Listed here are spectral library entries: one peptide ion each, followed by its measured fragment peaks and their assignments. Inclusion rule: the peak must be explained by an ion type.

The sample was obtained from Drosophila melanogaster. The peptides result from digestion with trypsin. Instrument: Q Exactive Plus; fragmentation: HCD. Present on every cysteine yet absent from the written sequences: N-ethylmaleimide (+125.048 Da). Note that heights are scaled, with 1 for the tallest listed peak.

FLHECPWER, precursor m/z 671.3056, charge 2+
{110.072, 0.368} imm(H)
{112.087, 0.021} imm(R-17)
{120.081, 0.217} imm(F)
{158.093, 0.021} y1-17
{159.092, 0.031} imm(W)
{175.119, 0.188} y1
{223.155, 0.039} internal-LH-28
{233.165, 0.154} a2
{239.115, 0.039} internal-HE-28
{249.099, 0.029} internal-HE-18
{251.150, 0.062} internal-LH
{261.160, 0.033} b2
{267.109, 0.067} internal-HE
{294.149, 0.018} y4(2+)
{380.208, 0.039} b3-18
{398.219, 0.171} b3
{527.260, 0.034} b4
{541.230, 1.000} y7(2+)
{587.293, 0.074} y4
{597.772, 0.073} y8(2+)
{662.302, 0.028} precursor-18(2+)
{755.316, 0.020} b5
{815.351, 0.205} y5
{944.393, 0.314} y6
{1081.453, 0.167} y7
Conf.: firm

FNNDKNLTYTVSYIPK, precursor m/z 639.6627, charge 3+
{136.076, 0.627} imm(Y)
{147.113, 0.156} y1
{173.129, 0.161} internal-TV-28
{200.140, 0.053} internal-NL-28
{201.123, 0.090} internal-TV
{226.155, 0.137} y2-18
{228.134, 0.046} internal-NL
{234.124, 0.078} a2
{237.124, 0.219} internal-TY-28
{244.166, 1.000} y2
{245.092, 0.086} b2-17
{247.107, 0.077} internal-TY-18
{262.119, 0.206} b2
{265.119, 0.094} internal-TY
{350.173, 0.057} internal-VSY
{357.249, 0.087} y3
{423.709, 0.046} b7(2+)
{451.222, 0.053} internal-YTVS
{465.226, 0.080} b8-18(2+)
{465.719, 0.055} b8-17(2+)
{474.235, 0.045} b8(2+)
{520.312, 0.072} y4
{597.281, 0.064} b10-18(2+)
{606.287, 0.060} b10(2+)
{607.346, 0.387} y5
{633.661, 0.048} precursor-18(3+)
{706.415, 0.285} y6
{733.328, 0.172} b6
{807.460, 0.413} y7
{846.411, 0.120} b7
{876.444, 0.048} y15-18(2+)
{929.445, 0.107} b8-18
{947.462, 0.167} b8
{970.524, 0.347} y8
{1071.571, 0.142} y9
Conf.: firm

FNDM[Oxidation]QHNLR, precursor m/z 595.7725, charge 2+
{84.045, 0.050} imm(Q-17)
{86.097, 0.064} imm(L/I)
{110.072, 0.064} imm(H)
{120.081, 0.591} imm(F)
{175.119, 0.282} y1
{245.092, 0.054} b2-17
{262.119, 0.134} b2
{288.202, 0.118} y2
{375.703, 0.086} y6-64(2+)
{377.146, 0.168} b3
{402.246, 0.224} y3
{407.703, 0.130} y6(2+)
{433.217, 0.145} y7-64(2+)
{465.217, 0.312} y7(2+)
{490.238, 0.173} y8-64(2+)
{522.238, 0.353} y8(2+)
{539.305, 0.333} y4
{563.773, 1.000} precursor-64(2+)
{587.257, 0.313} precursor-17(2+)
{667.363, 0.149} y5
{750.400, 0.106} y6-64
{865.427, 0.109} y7-64
{929.423, 0.169} y7
Conf.: firm

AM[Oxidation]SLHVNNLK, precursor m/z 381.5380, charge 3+
{84.081, 0.401} imm(K-17)
{86.097, 1.000} imm(L/I)
{87.056, 0.060} imm(N)
{110.072, 0.235} imm(H)
{129.102, 0.542} y1-18
{130.086, 0.157} y1-17
{147.113, 0.302} y1
{155.081, 0.054} b2-64
{219.080, 0.037} b2
{360.206, 0.132} precursor-64(3+)
{362.709, 0.237} y6(2+)
{453.760, 0.082} y8-18(2+)
{462.768, 0.157} y8(2+)
{488.283, 0.072} y4
{504.286, 0.069} y9-64(2+)
{527.279, 0.048} y9-18(2+)
{536.284, 0.076} y9(2+)
{587.351, 0.091} y5
{724.411, 0.052} y6
Conf.: firm